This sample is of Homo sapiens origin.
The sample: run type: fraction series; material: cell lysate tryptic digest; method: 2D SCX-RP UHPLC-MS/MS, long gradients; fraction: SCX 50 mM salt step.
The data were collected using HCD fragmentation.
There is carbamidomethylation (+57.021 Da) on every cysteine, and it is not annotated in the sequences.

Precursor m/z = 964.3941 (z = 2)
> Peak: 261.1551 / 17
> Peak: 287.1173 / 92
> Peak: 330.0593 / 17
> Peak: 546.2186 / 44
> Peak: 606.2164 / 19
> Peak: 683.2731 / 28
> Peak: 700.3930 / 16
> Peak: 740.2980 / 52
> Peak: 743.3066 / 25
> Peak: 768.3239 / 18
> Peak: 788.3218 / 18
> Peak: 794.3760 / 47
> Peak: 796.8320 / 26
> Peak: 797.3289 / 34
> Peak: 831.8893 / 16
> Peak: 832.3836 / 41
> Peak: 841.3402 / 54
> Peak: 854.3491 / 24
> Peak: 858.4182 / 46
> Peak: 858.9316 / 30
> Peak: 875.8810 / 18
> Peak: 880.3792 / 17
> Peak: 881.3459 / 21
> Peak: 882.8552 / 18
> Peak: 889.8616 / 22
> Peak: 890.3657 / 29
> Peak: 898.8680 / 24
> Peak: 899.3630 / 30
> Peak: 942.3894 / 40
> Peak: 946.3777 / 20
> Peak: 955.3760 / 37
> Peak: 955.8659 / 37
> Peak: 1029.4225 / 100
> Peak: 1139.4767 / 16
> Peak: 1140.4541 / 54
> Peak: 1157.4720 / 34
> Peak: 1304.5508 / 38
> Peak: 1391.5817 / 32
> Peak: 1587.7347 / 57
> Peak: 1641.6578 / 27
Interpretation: YGDGGSSFQSTTGHCVHM (0.99)
Modifications: only the fixed ones
Error: +5.8 ppm
Share of listed intensity explained: 71%
Protein's organism: Homo sapiens
Precursor neutral mass: 1926.774 Da
Ions assigned:
m/z 287.1173: y2
m/z 546.2186: y4
m/z 606.2164: b7-H2O
m/z 683.2731: y5
m/z 740.2980: y6
m/z 768.3239: y14^2
m/z 788.3218: y15-NH3^2
m/z 796.8320: y15^2
m/z 797.3289: y15^2 M+1
m/z 841.3402: y7
m/z 854.3491: y16^2
m/z 881.3459: b9-H2O
m/z 882.8552: y17^2
m/z 889.8616: b17^2
m/z 890.3657: b17^2 M+1
m/z 899.3630: b9
m/z 942.3894: y8
m/z 955.3760: parent-H2O^2
m/z 955.8659: parent-NH3^2
m/z 1029.4225: y9
m/z 1139.4767: y10-H2O
m/z 1140.4541: y10-NH3
m/z 1157.4720: y10
m/z 1304.5508: y11
m/z 1391.5817: y12
m/z 1641.6578: b16